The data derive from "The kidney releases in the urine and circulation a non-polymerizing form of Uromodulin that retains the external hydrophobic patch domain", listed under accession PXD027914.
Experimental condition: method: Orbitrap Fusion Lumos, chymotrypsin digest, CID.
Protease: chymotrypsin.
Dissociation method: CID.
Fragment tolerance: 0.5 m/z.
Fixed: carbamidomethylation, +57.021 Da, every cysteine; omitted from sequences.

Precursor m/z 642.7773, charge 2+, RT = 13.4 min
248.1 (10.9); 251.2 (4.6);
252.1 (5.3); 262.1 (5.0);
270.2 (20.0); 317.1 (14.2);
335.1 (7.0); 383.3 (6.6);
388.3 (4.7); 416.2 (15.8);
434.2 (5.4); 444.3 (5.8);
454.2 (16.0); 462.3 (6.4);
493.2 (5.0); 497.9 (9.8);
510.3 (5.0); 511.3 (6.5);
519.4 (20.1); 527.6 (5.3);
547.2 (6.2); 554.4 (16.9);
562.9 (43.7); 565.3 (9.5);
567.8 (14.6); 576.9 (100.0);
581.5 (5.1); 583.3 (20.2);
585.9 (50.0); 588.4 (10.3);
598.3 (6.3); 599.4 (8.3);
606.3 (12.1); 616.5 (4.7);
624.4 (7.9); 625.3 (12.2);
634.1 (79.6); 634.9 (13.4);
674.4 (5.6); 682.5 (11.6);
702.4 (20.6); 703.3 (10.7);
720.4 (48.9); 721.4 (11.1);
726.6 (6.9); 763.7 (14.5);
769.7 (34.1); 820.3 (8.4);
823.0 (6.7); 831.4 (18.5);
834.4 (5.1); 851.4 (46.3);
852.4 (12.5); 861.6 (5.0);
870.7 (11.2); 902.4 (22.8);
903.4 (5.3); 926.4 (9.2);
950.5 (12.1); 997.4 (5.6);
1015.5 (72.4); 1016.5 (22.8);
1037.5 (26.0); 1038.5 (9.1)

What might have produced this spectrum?
  SCSVMHEALHN - 0.99

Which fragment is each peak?
248.1	b2
252.1	y2-H2O
270.2	y2
317.1	b3-H2O
335.1	b3
383.3	y3
416.2	b4-H2O
434.2	b4
454.2	y4
519.4	y9++
547.2	b5-H2O
565.3	b5
576.9	b10++
583.3	y5
599.4	y10++
634.1	precursor-H2O++
674.4	a6
702.4	b6 or y6-H2O
720.4	y6
721.4	y6 M+1
831.4	b7
834.4	y7-NH3
851.4	y7
852.4	y7 M+1
902.4	b8
903.4	b8 M+1
950.5	y8
997.4	b9-H2O
1015.5	b9
1016.5	b9 M+1
1037.5	y9
1038.5	y9 M+1

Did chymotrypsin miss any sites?
Count: 1. Location: after L9.

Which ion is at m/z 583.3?
mz=583.3; ion=y5; description=the last 5 residues (EALHN), charge 1+

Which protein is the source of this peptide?
Immunoglobulin gamma-1 heavy chain (P0DOX5), residues 426 to 436; it is shared, with other genes numbering 4.

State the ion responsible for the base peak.
The peak at m/z 576.9 is the ion b10++, which here means the first 10 residues (SCSVMHEALH), charge 2+.